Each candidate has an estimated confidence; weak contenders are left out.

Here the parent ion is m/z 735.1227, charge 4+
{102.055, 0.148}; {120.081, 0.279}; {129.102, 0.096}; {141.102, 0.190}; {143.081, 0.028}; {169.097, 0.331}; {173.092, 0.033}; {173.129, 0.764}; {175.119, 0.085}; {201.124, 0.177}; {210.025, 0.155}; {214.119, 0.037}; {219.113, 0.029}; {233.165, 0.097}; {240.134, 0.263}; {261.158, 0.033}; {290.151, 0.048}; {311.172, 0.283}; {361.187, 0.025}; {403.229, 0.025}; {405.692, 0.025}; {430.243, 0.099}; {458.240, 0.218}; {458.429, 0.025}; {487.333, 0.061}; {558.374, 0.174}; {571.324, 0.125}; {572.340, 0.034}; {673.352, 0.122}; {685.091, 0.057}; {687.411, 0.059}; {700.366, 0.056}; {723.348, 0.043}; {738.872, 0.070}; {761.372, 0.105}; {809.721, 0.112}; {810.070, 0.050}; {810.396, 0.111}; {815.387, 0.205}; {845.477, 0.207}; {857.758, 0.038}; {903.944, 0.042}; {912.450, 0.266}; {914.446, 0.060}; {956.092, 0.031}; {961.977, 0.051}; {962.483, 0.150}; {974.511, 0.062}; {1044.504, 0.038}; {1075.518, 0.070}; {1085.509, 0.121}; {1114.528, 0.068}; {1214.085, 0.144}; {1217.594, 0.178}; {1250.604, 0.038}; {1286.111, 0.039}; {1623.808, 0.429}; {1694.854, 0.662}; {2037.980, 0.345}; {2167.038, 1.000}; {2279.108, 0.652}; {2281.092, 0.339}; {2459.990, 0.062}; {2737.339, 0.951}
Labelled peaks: imm. E (102.06), imm. F (120.08), int PA-CO (141.10), int AA (143.08), int PA (169.10), a2 (173.13), y1 (175.12), b2 (201.12), int AAA (214.12), int AF (219.11), int FI-CO (233.17), int PAA (240.13), int FI (261.16), int AAF (290.15), int PAAA (311.17), int AAAF (361.19), int AAFI (403.23), int PAAAF (458.24), y4 (487.33), y5 (558.37), int PAAAFI (571.32), y12++ (673.35), y25++++ (685.09), y6 (687.41), y13++ (738.87), y21+++ (809.72), y8 (845.48), y16-NH3++ (903.94), y16++ (912.45), y17++ (961.98), y9 (974.51), y19-NH3++ (1075.52), y21++ (1214.09), y11 (1217.59), y14 (1623.81), y15 (1694.85), y18 (2037.98), y19 (2167.04), y25 (2737.34)
Call: SIPAAAFIEDVEAFMKNEESAEAALKR
Posterior probability: 0.99
Elemental formula: C129H205N33O43S; Bond coverage: 17 of 26; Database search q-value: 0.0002; Order taken from the database: S1-I2, P3-A6, F7-I8, N17-E18, S20-A21, A24-K26

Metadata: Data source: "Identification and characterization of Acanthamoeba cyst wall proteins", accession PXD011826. The sample was obtained from Acanthamoeba castellanii str. Neff. Experimental condition: strain: Neff; material: purified mature cyst walls. Digestion was done with trypsin.